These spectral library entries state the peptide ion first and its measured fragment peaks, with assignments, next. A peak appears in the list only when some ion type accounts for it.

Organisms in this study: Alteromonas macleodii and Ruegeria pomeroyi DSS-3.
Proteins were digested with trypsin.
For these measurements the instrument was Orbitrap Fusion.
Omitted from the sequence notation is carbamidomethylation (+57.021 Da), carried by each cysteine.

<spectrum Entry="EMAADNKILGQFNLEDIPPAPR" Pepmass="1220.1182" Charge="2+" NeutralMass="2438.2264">
<mz>175.119 243.144 258.108 261.090 272.172 314.116 326.170 332.127 440.261 455.213 520.287 537.314 615.209 650.397 760.329 765.425 855.399 873.413 961.529 968.482 986.493 1121.590 1211.122 1211.606 1268.665 1396.719 1453.741 1566.825 1679.921 1789.845 1902.940</mz>
<rel_int>0.12 0.05 0.05 0.06 0.13 0.10 0.10 0.06 0.10 0.12 0.11 1.00 0.05 0.65 0.05 0.09 0.16 0.22 0.07 0.05 0.11 0.10 0.09 0.17 0.15 0.08 0.51 0.58 0.24 0.06 0.05</rel_int>
<ion>"y1+" "int NK" "int AAD" "b2+" "y2+" "b3-H2O+" "int DIP" "b3+" "y4+" "int EDIP" "y5-NH3+" "y5+" "b6-NH3+" "y6+" "b7+" "y7+" "b8-H2O+" "b8+" "y17++" "b9-H2O+" "b9+" "y10+" "precursor-H2O++" "precursor-NH3++" "y11+" "y12+" "y13+" "y14+" "y15+" "b16+" "b17+"</ion>
</spectrum>
Certainty: very strong

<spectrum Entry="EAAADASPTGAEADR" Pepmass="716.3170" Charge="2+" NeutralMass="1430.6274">
<mz>158.092 173.092 175.119 183.076 187.071 201.087 254.113 258.109 272.124 325.149 329.144 343.161 359.156 361.182 387.152 400.183 408.696 440.177 452.213 458.188 490.226 511.213 618.283 719.331 798.367 816.384 903.412 974.452 1089.479 1160.515 1231.555</mz>
<rel_int>0.03 0.14 0.34 0.08 0.07 0.23 0.22 0.26 0.32 0.11 0.08 0.03 0.02 0.12 0.02 0.02 0.09 0.21 0.02 0.08 0.04 0.03 0.09 0.07 0.03 1.00 0.50 0.34 0.29 0.19 0.04</rel_int>
<ion>"y1-NH3+" "a2+" "y1+" "b2-H2O+" "int AD" "b2+" "b3-H2O+" "int AAD" "b3+" "b4-H2O+" "int AAAD" "b4+" "int TGAE" "y3+" "int AEAD" "y8-NH3++" "y8++" "b5-H2O+" "y9++" "b5+" "y4+" "b6-H2O+" "y6+" "y7+" "y8-H2O+" "y8+" "y9+" "y10+" "y11+" "y12+" "y13+"</ion>
</spectrum>
Certainty: strong